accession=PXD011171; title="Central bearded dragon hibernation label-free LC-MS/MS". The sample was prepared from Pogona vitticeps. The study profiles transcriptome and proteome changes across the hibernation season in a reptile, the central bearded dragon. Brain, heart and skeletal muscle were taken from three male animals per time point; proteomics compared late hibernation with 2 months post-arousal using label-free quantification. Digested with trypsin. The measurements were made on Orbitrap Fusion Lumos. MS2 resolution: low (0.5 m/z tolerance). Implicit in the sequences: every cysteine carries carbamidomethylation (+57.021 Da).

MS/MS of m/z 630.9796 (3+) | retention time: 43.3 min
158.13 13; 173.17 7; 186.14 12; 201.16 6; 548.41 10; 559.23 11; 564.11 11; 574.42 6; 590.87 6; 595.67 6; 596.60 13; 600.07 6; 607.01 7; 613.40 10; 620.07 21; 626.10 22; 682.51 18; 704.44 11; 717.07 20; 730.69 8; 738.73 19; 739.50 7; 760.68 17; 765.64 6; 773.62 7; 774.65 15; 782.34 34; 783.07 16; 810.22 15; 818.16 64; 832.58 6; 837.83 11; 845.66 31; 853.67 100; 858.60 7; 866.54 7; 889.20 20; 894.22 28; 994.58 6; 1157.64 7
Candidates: {"NAASDFQYKKDYELAK": 0.99}
Calculated mass: 1889.9159 Da
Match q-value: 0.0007
Peak labels:
866.54	y7+
994.58	y8+
1157.64	y9+
717.07	y11++
774.65	y12++
818.16	y13++
853.67	y14++
889.20	y15++
186.14	b2+
837.83	b14++
201.16	y2-NH3+
158.13	a2+